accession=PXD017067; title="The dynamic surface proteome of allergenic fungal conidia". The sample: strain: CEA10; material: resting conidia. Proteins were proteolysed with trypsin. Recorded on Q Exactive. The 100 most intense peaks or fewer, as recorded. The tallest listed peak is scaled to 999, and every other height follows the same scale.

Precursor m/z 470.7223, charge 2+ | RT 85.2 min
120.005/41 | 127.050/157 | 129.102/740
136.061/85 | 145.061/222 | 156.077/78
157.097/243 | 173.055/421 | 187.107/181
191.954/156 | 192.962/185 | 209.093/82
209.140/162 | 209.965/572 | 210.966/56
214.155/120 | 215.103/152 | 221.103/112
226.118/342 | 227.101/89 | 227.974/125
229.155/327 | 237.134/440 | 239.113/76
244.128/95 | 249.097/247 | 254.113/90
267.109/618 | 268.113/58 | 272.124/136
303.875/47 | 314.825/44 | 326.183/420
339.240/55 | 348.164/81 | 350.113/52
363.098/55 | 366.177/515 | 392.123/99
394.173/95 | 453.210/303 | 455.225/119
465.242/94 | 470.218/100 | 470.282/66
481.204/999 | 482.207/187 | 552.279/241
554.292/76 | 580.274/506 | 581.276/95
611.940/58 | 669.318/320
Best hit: DGVDVEHVA
Estimated probability: 0.99
Elemental formula: C39H61N11O16; Calculated monoisotopic mass: 939.4298 Da; Matched intensity: 17%; Bonds covered: 5 of 8; Neutral mass: 939.430 Da; Stretches of unproven order: D1-G2, H7-A9
Identified fragments: a2 = 145.061; b2 = 173.055; a3 = 244.128; b3-H2O = 254.113; b3 = 272.124; y3 = 326.183; y4 = 455.225; y5 = 554.292; y6 = 669.318